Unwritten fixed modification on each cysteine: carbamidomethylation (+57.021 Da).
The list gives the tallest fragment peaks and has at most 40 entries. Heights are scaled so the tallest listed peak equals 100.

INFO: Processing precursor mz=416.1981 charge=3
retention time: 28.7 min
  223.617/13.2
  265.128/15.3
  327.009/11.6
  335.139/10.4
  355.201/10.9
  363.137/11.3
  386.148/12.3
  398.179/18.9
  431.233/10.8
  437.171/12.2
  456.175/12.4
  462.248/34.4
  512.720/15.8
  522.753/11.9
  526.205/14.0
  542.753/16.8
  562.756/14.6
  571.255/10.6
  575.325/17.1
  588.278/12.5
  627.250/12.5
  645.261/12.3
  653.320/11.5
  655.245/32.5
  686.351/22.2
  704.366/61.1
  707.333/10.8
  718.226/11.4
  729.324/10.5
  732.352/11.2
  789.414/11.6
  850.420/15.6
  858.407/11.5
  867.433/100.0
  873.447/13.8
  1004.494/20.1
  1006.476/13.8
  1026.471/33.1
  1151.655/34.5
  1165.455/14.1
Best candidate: ANGHYELWTR
Certainty: 99%
Other possibilities: none close
Elemental formula: C56H79N17O16 | Theoretical neutral mass: 1245.5891 Da | Precursor mass error: -13.3 ppm | Matched intensity: 47% | Backbone bonds with an ion: 6 of 9 | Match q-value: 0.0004
Assigned peaks:
867.433 y6
704.366 y5
462.248 y3
655.245 b6-NH3
686.351 y5-H2O
1004.494 y7
575.325 y4
850.420 y6-NH3
526.205 b5-NH3
588.278 y9++
522.753 y8-NH3++
363.137 b4-NH3

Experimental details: Proteins were subjected to digestion with trypsin. Recorded on timsTOF Pro.